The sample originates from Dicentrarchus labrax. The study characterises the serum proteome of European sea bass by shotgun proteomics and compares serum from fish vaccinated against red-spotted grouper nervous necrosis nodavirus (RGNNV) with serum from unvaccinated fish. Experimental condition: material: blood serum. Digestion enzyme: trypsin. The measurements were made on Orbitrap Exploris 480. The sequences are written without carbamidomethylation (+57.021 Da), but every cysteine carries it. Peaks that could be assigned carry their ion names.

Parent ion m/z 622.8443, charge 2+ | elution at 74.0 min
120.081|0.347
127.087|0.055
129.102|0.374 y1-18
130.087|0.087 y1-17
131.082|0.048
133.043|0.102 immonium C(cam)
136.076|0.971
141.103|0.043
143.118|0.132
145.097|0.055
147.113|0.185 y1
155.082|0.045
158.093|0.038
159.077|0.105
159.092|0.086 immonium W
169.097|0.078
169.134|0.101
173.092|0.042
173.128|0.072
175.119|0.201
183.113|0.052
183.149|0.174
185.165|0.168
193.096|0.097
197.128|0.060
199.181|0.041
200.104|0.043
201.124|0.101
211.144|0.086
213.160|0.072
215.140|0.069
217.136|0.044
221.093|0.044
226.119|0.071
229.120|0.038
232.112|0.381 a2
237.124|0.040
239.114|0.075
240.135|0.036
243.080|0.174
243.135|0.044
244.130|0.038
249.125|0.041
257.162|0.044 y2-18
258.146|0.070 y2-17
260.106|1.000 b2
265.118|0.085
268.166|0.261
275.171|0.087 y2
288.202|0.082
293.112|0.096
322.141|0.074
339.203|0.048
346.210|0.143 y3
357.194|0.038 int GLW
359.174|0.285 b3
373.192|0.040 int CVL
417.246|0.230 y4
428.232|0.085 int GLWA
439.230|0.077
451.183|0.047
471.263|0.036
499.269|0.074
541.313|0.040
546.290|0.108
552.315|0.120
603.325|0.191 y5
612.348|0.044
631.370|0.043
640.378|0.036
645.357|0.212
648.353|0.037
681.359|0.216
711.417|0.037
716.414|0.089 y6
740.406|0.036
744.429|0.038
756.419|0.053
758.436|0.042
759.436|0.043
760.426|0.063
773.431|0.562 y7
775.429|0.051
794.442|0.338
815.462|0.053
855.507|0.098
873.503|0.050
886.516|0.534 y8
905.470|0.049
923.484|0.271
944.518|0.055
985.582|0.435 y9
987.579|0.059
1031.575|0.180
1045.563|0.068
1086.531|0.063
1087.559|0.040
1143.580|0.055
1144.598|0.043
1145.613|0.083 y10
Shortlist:
  VCVLGLWAAQK (confidence 0.99)
Chemical formula: C57H93N15O14S
Theoretical neutral mass: 1243.6747 Da
Error: -0.5 ppm
Backbone bonds with an ion: 10 of 10
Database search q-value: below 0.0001
Source protein: Zgc:152830 (zgc:152830, A0A8C4IL49)
Taxon: Dicentrarchus labrax
Precursor neutral mass: 1243.674 Da